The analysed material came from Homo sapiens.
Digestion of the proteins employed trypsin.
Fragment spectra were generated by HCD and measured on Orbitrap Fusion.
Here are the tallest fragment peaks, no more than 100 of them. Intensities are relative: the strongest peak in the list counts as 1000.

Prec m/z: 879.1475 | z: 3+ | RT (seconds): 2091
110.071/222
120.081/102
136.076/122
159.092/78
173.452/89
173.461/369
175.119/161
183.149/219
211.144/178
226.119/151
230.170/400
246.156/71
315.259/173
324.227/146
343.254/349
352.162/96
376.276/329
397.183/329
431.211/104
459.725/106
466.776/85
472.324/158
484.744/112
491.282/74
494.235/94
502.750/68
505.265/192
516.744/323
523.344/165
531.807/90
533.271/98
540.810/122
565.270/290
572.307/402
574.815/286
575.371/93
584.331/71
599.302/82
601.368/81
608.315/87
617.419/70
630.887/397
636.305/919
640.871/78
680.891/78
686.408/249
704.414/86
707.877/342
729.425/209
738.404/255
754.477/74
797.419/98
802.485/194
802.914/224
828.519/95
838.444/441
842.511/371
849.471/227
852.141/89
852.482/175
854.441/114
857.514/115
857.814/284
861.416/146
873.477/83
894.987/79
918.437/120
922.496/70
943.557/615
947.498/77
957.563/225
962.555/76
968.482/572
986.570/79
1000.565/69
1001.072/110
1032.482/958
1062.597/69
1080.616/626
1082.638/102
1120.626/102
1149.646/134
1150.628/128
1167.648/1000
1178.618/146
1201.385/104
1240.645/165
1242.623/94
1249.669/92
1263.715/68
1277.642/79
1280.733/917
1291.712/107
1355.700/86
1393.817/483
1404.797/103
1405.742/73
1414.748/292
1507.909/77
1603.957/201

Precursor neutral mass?
Result 2634.421 Da; calc: (m/z − 1.00728) × 3.

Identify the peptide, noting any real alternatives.
(+229.16)-M(+15.99)QMPQGNPLLLSHTLQELLAR
Reliability: 98%

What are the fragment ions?
1167.648 [y10] | 1032.482 [b7] | 636.305 [b3] | 1280.733 [y11] | 1080.616 [y9] | 943.557 [y8] | 968.482 [b7-64] | 1393.817 [y12] | 572.307 [b3-64] | 230.170 [whole tag] | 842.511 [y7] | 397.183 [internal PQGN] | 857.814 [precursor-64(3+)] | 110.071 [Imm-H] | 183.149 [internal PL-28] | 729.425 [y6] | 1603.957 [y14] | 802.485 [y14(2+)] | 505.265 [b2] | 211.144 [internal PL] | 175.119 [y1] | 472.324 [y4] | 226.119 [internal PQ] | 861.416 [b5] | 1178.618 [b9-64] | 324.227 [internal PLL] | 1149.646 [y10-18] | 1150.628 [y10-17] | 540.810 [y9(2+)] | 918.437 [b6] | 854.441 [b6-64] | 1001.072 [y18(2+) iso1] | 1291.712 [b10-64] | 1404.797 [b11-64] | 797.419 [b5-64] | 494.235 [internal PQGNP] | 1242.623 [b9] | 531.807 [y9-18(2+)] | 608.315 [a3] | 1355.700 [b10] | 873.477 [precursor-17(3+)] | 601.368 [y5] | 640.871 [y11(2+)] | 246.156 [y2] | 584.331 [y10(2+)] | 1000.565 [y18(2+)] | 1062.597 [y9-18] | 1263.715 [y11-17]